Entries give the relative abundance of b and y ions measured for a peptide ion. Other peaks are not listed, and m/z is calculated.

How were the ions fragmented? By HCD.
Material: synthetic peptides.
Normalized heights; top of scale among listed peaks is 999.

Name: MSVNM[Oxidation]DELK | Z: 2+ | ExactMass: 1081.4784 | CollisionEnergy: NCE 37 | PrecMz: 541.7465
(765.345 999) y6+
(219.080 639) b2+
(951.445 639) y8+
(864.413 450) y7+
(260.197 360) y2+
(147.113 320) y1+
(504.266 290) y4+
(651.302 270) y5+
(389.239 190) y3+
(383.176 60) y6++
(318.148 30) b3+
(432.191 20) b4+
(432.710 20) y7++
(694.253 20) b6+

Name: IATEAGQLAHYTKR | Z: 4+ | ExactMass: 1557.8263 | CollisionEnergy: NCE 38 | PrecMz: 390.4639
(567.325 999) y4+
(175.119 649) y1+
(352.696 609) y5++
(704.384 500) y5+
(775.421 390) y6+
(404.262 370) y3+
(185.128 310) b2+
(388.214 230) y6++
(888.505 140) y7+
(286.176 130) b3+
(303.214 110) y2+
(444.756 100) y7++
(415.219 80) b4+
(537.296 70) y9++
(572.815 60) y10++
(462.245 40) b13+++
(486.256 30) b5+
(284.166 20) y4++
(1073.585 20) y9+
(508.785 10) y8++
(671.336 10) b7+

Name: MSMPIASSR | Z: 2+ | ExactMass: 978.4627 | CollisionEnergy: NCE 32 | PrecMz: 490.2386
(630.357 999) y6+
(315.682 360) y6++
(420.220 230) y4+
(848.429 190) y8+
(219.080 180) b2+
(533.304 130) y5+
(761.397 130) y7+
(381.202 60) y7++
(349.183 40) y3+
(175.119 30) y1+
(350.120 20) b3+

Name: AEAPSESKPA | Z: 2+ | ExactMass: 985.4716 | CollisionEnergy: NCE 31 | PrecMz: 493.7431
(358.185 999) y7++
(201.087 829) b2+
(715.362 390) y7+
(618.309 240) y6+
(393.703 210) y8++
(187.108 180) y2+
(786.399 170) y8+
(272.124 150) b3+
(402.235 70) y4+
(531.277 60) y5+
(315.203 40) y3+
(309.658 10) y6++

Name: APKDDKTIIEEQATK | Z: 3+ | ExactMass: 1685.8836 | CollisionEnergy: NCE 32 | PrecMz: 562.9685
(818.425 999) y7+
(705.341 879) y6+
(759.904 509) y13++
(576.299 310) y5+
(655.341 260) b6+
(931.509 250) y8+
(435.240 210) b8++
(695.857 180) y12++
(378.698 170) b7++
(447.256 170) y4+
(808.430 170) y14++
(169.097 160) b2+
(248.160 160) y2+
(147.113 140) y1+
(720.372 140) b13++
(319.198 130) y3+
(756.389 120) b7+
(412.219 110) b4+
(527.246 110) b5+
(1032.557 110) y9+
(869.473 100) b8+
(491.782 90) b9++
(684.854 80) b12++
(409.716 70) y7++
(638.343 70) y11++
(297.192 40) b3+
(328.174 40) b6++
(556.303 40) b10++
(580.830 40) y10++
(620.825 40) b11++
(516.782 20) y9++
(1160.652 20) y10+
(1275.679 20) y11+
(1390.706 20) y12+
(466.258 10) y8++
(982.557 10) b9+
(1240.642 10) b11+

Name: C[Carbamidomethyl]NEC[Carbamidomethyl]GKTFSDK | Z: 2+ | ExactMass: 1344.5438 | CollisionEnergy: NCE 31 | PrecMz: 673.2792
(275.081 999) b2+
(942.435 989) y8+
(597.288 859) y5+
(782.404 839) y7+
(1071.478 669) y9+
(147.113 659) y1+
(404.123 649) b3+
(349.172 569) y3+
(1199.446 260) b10+
(262.140 250) y2+
(496.240 240) y4+
(536.242 200) y9++
(593.264 200) y10++
(471.721 160) y8++

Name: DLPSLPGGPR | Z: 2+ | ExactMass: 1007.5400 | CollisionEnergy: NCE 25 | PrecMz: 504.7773
(390.722 999) y8++
(483.267 190) y5+
(780.436 190) y8+
(229.118 50) b2+
(683.383 50) y7+
(596.352 30) y6+

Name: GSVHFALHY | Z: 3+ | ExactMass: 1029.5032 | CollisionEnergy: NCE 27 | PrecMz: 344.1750
(394.198 999) y6++
(650.330 509) y5+
(319.140 440) y2+
(443.732 360) y7++
(503.261 210) y4+
(182.081 150) y1+
(432.224 150) y3+
(487.248 120) y8++
(145.061 110) b2+
(787.389 100) y6+
(325.668 20) y5++
(381.188 20) b4+
(599.294 20) b6+
(712.378 10) b7+

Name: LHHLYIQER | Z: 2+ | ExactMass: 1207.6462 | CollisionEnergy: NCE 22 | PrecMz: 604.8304
(958.510 999) y7+
(251.150 829) b2+
(479.759 709) y7++
(548.288 300) y8++
(821.452 280) y6+
(708.367 250) y5+
(388.209 230) b3+
(501.293 100) b4+
(545.304 70) y4+
(664.357 50) b5+
(175.119 30) y1+
(432.220 30) y3+
(777.441 20) b6+
(1034.542 20) b8+